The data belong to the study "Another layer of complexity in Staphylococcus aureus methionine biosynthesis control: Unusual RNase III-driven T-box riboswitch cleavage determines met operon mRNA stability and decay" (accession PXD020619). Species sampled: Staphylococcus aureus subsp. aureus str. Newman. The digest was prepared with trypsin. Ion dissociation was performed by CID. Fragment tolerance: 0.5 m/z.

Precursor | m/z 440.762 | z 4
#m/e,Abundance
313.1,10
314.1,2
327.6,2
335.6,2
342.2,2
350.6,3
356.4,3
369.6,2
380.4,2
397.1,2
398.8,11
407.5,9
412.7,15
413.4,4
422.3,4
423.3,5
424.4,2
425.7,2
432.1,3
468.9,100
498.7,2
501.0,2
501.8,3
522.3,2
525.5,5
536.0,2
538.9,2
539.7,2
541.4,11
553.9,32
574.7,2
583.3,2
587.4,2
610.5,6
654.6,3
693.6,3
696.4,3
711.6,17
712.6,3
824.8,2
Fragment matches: [(468.9, "y7^2+"), (313.1, "y7^3+"), (525.5, "y8^2+ +I"), (553.9, "y9^2+ +G"), (610.5, "y10^2+ +L"), (407.5, "y10^3+"), (541.4, "b5"), (654.6, "b6 +L"), (711.6, "b7 +G"), (412.7, "b8^2+ or b4"), (712.6, "b7 M+1")]
Peptide matches: {"KLGIELGIPEHLVWR": 0.90}
Molecular formula: C83H134N22O20; Calculated monoisotopic mass: 1759.0145 Da; Protein: GMP synthase [glutamine-hydrolyzing] (guaA, A6QE71); Residues whose order the peaks leave open: K1-E5, P9-R15